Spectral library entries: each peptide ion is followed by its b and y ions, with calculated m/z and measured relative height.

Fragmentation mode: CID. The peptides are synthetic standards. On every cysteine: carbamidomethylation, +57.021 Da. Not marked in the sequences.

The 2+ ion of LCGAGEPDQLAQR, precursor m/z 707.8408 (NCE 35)
827.437 100 y7
1141.560 27 y11
1013.501 25 y9
588.245 22 b6
651.299 10 y12^2+
374.215 9 y3
615.357 8 y5
956.480 8 y8
571.283 6 y11^2+
402.181 5 b4
1084.538 5 y10
1041.467 5 b10
487.299 5 y4
274.122 4 b2
331.143 4 b3
800.324 3 b8
1240.563 3 b12
303.178 3 y2
1112.504 3 b11
928.383 2 b9
459.202 2 b5
414.222 2 y7^2+
730.384 1 y6
685.297 1 b7
507.254 1 y9^2+
1301.590 1 y12
478.743 1 y8^2+

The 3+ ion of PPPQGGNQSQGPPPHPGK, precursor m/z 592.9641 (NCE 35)
738.853 100 b15^2+
786.426 76 y8
729.404 60 y7
791.890 54 y16^2+
301.187 39 y3
365.206 32 y7^2+
632.352 29 y6
787.379 22 b16^2+
776.369 22 b8
393.716 20 y8^2+
420.224 15 b4
1048.481 14 b11
840.416 13 y17^2+
863.401 11 b9
501.262 11 y10^2+
991.459 10 b10
535.299 10 y5
815.890 8 b17^2+
914.484 8 y9
679.334 7 y14^2+
648.310 6 b7
457.746 5 y9^2+
534.267 5 b6
1001.516 4 y10
477.246 4 b5
204.134 3 y2
316.679 3 y6^2+
438.246 2 y4
650.823 2 y13^2+
195.113 2 b2
743.363 2 y15^2+
565.291 1 y11^2+
268.153 1 y5^2+
292.166 1 b3
622.313 1 y12^2+
1145.533 1 b12
1357.661 1 y14

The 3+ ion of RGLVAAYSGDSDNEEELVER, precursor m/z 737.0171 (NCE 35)
953.445 100 b18^2+
718.326 94 b14^2+
304.162 65 y2
516.314 64 y4
645.357 62 y5
847.369 57 b16^2+
774.399 50 y6
539.270 40 b11^2+
903.911 39 b17^2+
403.230 39 y3
731.420 38 b7
568.357 37 b6
818.452 34 b8
1132.512 25 y9
1017.485 23 y8
1017.966 23 b19^2+
667.789 23 y11^2+
596.783 22 b12^2+
696.300 22 y12^2+
782.847 17 b15^2+
509.246 17 y8^2+
875.473 16 b9
1077.532 16 b11
495.754 16 b10^2+
409.730 15 b8^2+
610.276 14 y10^2+
438.240 14 b9^2+
990.500 13 b10
426.282 13 b4
653.805 12 b13^2+
497.319 11 b5
1219.544 11 y10
323.182 8 y5^2+
941.919 8 y17^2+
892.384 7 y16^2+
1192.559 7 b12
284.682 6 b6^2+
856.866 5 y15^2+
327.214 5 b3
249.163 4 b5^2+
1026.971 3 y19^2+
366.214 3 b7^2+
1334.571 3 y11
1306.602 2 b13
214.130 1 b2

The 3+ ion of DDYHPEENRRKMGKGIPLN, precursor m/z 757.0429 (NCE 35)
963.966 100 b16^2+
869.973 38 y15^2+
635.382 13 y11^2+
343.198 11 y3
692.404 11 y12^2+
907.424 10 b15^2+
531.183 10 b4
698.420 6 y7
1012.492 6 b17^2+
628.236 6 b5
886.321 6 b7
938.502 6 y16^2+
656.787 6 b10^2+
1269.757 5 y11
878.913 4 b14^2+
513.303 3 y5
821.446 2 y14^2+
957.555 2 y9
1000.364 2 b8
814.865 2 b13^2+
786.355 2 b12^2+
557.332 1 y10^2+
1113.656 1 y10
578.736 1 b9^2+
829.460 1 y8
1156.465 1 b9
641.398 1 y6
246.145 1 y2
456.282 1 y4
394.124 1 b3
231.061 1 b2
415.234 1 y8^2+
443.664 1 b7^2+
321.203 1 y6^2+
479.281 1 y9^2+
1312.567 1 b10
756.925 1 y13^2+
757.279 1 b6
379.143 1 b6^2+
266.095 1 b4^2+
1383.800 1 y12
1512.843 1 y13
1756.818 1 b14

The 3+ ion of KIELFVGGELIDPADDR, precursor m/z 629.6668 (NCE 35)
688.290 100 y6
600.355 98 b11^2+
657.869 79 b12^2+
573.263 69 y5
543.813 66 b10^2+
801.374 49 y7
799.427 25 b15^2+
730.450 22 b6
287.135 19 y5^2+
856.941 18 b16^2+
879.949 18 y16^2+
1086.619 18 b10
973.535 17 b9
702.344 16 y13^2+
550.765 16 y10^2+
401.190 15 y7^2+
522.254 15 y9^2+
787.471 14 b7
823.407 14 y15^2+
758.886 13 y14^2+
487.271 12 b9^2+
344.648 11 y6^2+
484.313 11 b4
706.395 9 b13^2+
844.493 9 b8
579.275 9 y11^2+
476.210 8 y4
914.458 7 y8
1314.730 6 b12
371.229 5 b3
405.173 5 y3
290.146 5 y2
1199.703 4 b11
242.186 4 b2
394.239 4 b7^2+
631.381 3 b5
1100.522 3 y10
316.194 2 b5^2+
1043.500 2 y9
1157.543 1 y11
628.810 1 y12^2+
186.118 1 b3^2+
1256.612 1 y12
203.090 1 y3^2+
1411.783 1 b13
1516.764 1 y14
175.119 1 y1
1403.680 1 y13

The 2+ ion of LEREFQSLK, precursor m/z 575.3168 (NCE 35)
1003.521 100 b8
890.437 53 b7
454.253 48 y7^2+
803.405 48 b6
347.229 24 y3
675.346 14 b5
622.356 14 y5
528.278 13 b4
751.398 13 y6
445.722 11 b7^2+
399.235 11 b3
260.197 9 y2
518.775 6 y8^2+
475.287 5 y4
907.500 4 y7
243.134 4 b2
402.206 2 b6^2+
502.264 2 b8^2+
1036.542 1 y8
338.177 1 b5^2+
376.203 1 y6^2+

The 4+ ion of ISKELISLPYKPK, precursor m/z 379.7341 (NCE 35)
468.282 100 y12^3+
316.692 39 y5^2+
632.377 23 y5
373.234 11 y6^2+
416.750 10 y7^2+
329.218 9 b3
473.292 9 y8^2+
201.123 8 b2
571.345 8 b5
439.271 7 y11^3+
372.261 6 y3
771.461 5 b7
658.403 4 y11^2+
594.355 4 y10^2+
315.864 4 y8^3+
457.275 4 b12^3+
342.718 3 b6^2+
458.261 3 b4
286.176 3 b5^2+
535.324 3 y4
386.234 3 b7^2+
529.834 2 y9^2+
147.113 2 y1
353.558 2 y9^3+
244.166 2 y2
211.464 1 y5^3+
684.429 1 b6
249.158 1 y6^3+
491.303 1 b9^2+
396.573 1 y10^3+
229.634 1 b4^2+
278.169 1 y7^3+
442.776 1 b8^2+
186.634 1 y3^2+
832.493 1 y7
268.166 1 y4^2+
685.408 1 b12^2+
745.461 1 y6
165.113 1 b3^2+
179.113 1 y4^3+
884.545 1 b8
636.882 1 b11^2+
122.586 1 y2^2+
981.598 1 b9
945.577 1 y8

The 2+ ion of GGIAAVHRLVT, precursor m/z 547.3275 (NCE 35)
487.798 100 b10^2+
488.319 100 y4
438.264 46 b9^2+
625.378 27 y5
724.446 16 y6
795.484 13 y7
381.722 12 b8^2+
433.764 12 y8^2+
606.336 7 b7
370.208 7 b5
518.817 6 y10^2+
866.521 6 y8
469.277 6 b6
490.306 4 y9^2+
762.437 4 b8
299.171 4 b4
875.521 4 b9
398.245 3 y7^2+
228.134 3 b3
362.727 2 y6^2+
313.193 1 y5^2+
974.589 1 b10
219.134 1 y2
332.218 1 y3
979.605 1 y9

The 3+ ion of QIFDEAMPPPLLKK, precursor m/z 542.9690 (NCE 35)
396.771 100 y7^2+
693.378 45 y12^2+
619.844 29 y11^2+
792.534 19 y7
562.331 12 y10^2+
504.245 12 b4
497.810 10 y9^2+
695.481 8 y6
704.325 7 b6
835.365 4 b7
388.292 4 y3
598.429 3 y5
633.288 3 b5
348.244 2 y6^2+
242.150 2 b2
501.376 1 y4
389.218 1 b3
275.208 1 y2
251.192 1 y4^2+
923.575 1 y8
1029.471 1 b9
932.418 1 b8
1238.681 1 y11
994.612 1 y9
1126.524 1 b10

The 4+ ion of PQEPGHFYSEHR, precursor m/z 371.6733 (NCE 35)
419.696 100 y6^2+
420.191 100 y10^3+
355.161 78 b3
312.178 75 y2
325.819 73 y7^3+
377.177 67 y9^3+
528.253 64 y4
323.651 57 b6^2+
565.262 35 y9^2+
226.119 32 b2
156.593 30 y2^2+
522.233 26 b9^2+
509.235 26 b5
175.119 25 y1
346.162 24 y5^2+
441.220 22 y3
488.225 20 y7^2+
437.191 17 b11^3+
691.316 15 y5
397.185 15 b7^2+
586.754 14 b10^2+
478.717 14 b8^2+
516.736 13 y8^2+
344.826 9 y8^3+
264.630 9 y4^2+
462.878 7 y11^3+
646.294 6 b6
838.384 6 y6
452.214 4 b4
221.114 2 y3^2+
280.133 2 y6^3+
629.784 1 y10^2+
793.363 1 b7
231.110 1 y5^3+
956.426 1 b8
147.745 1 y3^3+
655.283 1 b11^2+
176.756 1 y4^3+
975.443 1 y7
1043.458 1 b9
1032.465 1 y8